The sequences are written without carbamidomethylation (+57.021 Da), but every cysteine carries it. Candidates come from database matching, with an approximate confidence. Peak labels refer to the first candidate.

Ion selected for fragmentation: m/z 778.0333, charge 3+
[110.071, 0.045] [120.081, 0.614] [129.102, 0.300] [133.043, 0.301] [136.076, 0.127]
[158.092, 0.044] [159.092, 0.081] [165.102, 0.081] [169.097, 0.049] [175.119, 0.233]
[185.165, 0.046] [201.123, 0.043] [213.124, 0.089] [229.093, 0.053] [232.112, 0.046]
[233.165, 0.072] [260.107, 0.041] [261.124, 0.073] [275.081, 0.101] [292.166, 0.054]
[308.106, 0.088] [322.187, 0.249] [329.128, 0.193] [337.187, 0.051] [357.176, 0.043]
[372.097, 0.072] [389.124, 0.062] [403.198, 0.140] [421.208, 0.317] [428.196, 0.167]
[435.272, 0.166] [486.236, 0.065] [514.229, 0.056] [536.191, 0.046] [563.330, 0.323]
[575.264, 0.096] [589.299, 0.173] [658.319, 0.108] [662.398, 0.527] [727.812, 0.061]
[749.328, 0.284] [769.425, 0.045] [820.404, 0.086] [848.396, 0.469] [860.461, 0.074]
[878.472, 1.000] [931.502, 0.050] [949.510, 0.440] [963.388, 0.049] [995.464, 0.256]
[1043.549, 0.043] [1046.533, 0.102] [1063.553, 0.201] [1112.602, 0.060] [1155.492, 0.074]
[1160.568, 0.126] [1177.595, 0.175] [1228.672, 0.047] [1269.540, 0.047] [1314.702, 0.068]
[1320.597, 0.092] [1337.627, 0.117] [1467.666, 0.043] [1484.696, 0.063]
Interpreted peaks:
  175.12 y1 +R
  322.19 y2 +F
  435.27 y3 +I
  563.33 y4 +Q
  662.40 y5 +V
  878.47 y7 +TD
  949.51 y8 +A
  1063.55 y9 +N
  1177.60 y10 +N
  1337.63 y11 +C
  1484.70 y12 +F
  292.17 b2 +KY
  421.21 b3 +E
  589.30 b5 +PA
  749.33 b6 +C
  848.40 b7 +V
  995.46 b8 +F
  1155.49 b9 +C
  1269.54 b10 +N
  727.81 b12 2+ +NA
  158.09 y1-NH3
  860.46 y7-H2O
  931.50 y8-H2O
  1046.53 y9-NH3
  1160.57 y10-NH3
  1320.60 y11-NH3
  1467.67 y12-NH3
  403.20 b3-H2O
  820.40 a7
  169.10 internal-PA
  229.09 internal-NN
  232.11 internal-CV-CO
  260.11 internal-CV
  275.08 internal-CN
  308.11 internal-FC
  329.13 internal-PAC
  389.12 internal-CNN
  428.20 internal-PACV
  536.19 internal-FCNN
  575.26 internal-PACVF
  120.08 immonium F
  133.04 immonium C(cam)
  136.08 immonium Y
Proposed sequence: KYEPACVFCNNATDVQIFR (confidence 99%)
Elemental formula: C102H154N28O31S2; Explained intensity: 84%; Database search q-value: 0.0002; Order not shown by the fragments: K1-Y2, P4-A5, T13-D14

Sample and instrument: Digested with trypsin. Fragmentation was carried out by HCD, with Orbitrap Exploris 480 as the instrument.